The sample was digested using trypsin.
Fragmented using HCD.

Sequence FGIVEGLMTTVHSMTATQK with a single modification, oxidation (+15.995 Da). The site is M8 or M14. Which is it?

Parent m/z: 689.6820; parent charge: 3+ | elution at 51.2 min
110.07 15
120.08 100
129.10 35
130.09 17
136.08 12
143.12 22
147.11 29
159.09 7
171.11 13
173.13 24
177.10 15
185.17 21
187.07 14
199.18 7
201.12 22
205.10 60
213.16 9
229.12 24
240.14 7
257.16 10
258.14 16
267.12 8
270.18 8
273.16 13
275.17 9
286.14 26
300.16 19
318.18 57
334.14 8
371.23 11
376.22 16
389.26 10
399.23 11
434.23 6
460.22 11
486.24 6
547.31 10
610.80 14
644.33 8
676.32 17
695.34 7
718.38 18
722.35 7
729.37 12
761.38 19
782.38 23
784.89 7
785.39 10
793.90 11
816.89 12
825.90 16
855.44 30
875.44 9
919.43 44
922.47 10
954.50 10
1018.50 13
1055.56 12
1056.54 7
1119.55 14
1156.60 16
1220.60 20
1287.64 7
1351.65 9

The site is M14: FGIVEGLMTTVHSM[Oxidation]TATQK. The observation of y7+ at 782.38, y8+ at 919.43 and y11+ at 1220.60 is consistent with M14 and inconsistent with M8.

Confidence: 99%
Peak identities:
imm(F)	120.08
b2+	205.10
b3+	318.18
y8+	919.43
y1-H2O+	129.10
y8-CH4SO+	855.44
y1+	147.11
VEG internal	286.14
TV-CO internal	173.13
VE internal	229.12
y7+	782.38
TV internal	201.12
GI-CO internal	143.12
IV-CO internal	185.17
y11+	1220.60
EGL internal	300.16
y14++	761.38
y7-CH4SO+	718.38
y12++	676.32
y1-NH3+	130.09
y2-NH3+	258.14
y11-CH4SO+	1156.60
y15++	825.90
y3+	376.22
a2+	177.10
imm(H)	110.07
EG internal	187.07
y11++	610.80
y10+	1119.55
GI internal	171.11
y9+	1018.50
y14-CH4SO++	729.37
y15-H2O++	816.89
y10-CH4SO+	1055.56
y15-CH4SO++	793.90
GIVE internal	399.23
y8++	460.22
y2-H2O+	257.16
y9-CH4SO+	954.50
y2+	275.17
y16++	875.44
IV internal	213.16
y12+	1351.65
y12-CH4SO++	644.33
GIV internal	270.18
y6+	695.34
y12-CH4SO+	1287.64